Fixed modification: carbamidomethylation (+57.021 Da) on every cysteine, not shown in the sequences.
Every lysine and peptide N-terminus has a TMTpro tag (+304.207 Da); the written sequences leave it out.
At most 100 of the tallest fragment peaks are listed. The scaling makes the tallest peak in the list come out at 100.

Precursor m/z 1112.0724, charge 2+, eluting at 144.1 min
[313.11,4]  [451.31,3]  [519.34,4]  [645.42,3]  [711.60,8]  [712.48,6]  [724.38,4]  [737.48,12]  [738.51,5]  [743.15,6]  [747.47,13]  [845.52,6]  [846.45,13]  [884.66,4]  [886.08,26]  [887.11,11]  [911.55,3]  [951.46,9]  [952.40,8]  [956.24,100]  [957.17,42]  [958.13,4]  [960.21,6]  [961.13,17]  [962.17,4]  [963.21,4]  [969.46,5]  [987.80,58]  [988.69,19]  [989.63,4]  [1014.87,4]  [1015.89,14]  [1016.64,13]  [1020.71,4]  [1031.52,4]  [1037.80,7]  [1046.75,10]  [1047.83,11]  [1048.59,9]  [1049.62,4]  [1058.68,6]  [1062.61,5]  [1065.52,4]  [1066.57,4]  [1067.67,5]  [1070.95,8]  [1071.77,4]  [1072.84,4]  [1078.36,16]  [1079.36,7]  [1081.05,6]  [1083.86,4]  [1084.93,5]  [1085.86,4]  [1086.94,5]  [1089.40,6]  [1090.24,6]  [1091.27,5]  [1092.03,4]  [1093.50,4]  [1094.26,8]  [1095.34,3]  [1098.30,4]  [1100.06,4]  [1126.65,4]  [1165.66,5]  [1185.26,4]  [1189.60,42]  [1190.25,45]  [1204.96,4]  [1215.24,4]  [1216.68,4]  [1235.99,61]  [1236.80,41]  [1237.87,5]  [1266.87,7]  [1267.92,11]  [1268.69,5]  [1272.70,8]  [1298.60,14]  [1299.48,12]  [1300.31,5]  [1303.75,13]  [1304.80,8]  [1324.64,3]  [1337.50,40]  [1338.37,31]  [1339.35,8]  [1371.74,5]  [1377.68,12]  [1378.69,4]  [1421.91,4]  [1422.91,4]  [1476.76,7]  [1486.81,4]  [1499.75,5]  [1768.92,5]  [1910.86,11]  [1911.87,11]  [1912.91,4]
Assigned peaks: 724.38 (y6), 951.46 (y8 +VQ), 1165.66 (y10 +VD), 1377.68 (y12 +PD), 1476.76 (y13 +V), 519.34 (b2 +VD), 747.47 (b4 +ID), 846.45 (b5 +V), 1058.68 (b7 +PD), 1272.70 (b9 +VD), 1371.74 (b10 +V), 1499.75 (b11 +Q), 1768.92 (b14 +GPD), 1046.75 (b16²⁺ +WH), 1378.69 (y12 iso1)
Proposed peptide: VDIDVPDVDVQGPDWHL (confidence 70%); else something else (confidence 30%)
Observed mass: 2222.130 Da

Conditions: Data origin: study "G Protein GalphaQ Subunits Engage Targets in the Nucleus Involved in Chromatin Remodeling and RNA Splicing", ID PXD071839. Sample organism: Homo sapiens. The sample: strain: HEK293A; material: cells; extract: streptavidin pulldown of biotinylated proteins; multiplexed conditions: Galphaq(Q209L)-TurboID, Galphaq(wild type)-TurboID, TurboID-CaaX control. Proteolysis: trypsin. Spectra were acquired by CID fragmentation; the instrument was Orbitrap Fusion. Fragments were measured at unit resolution, so match them within 0.5 m/z.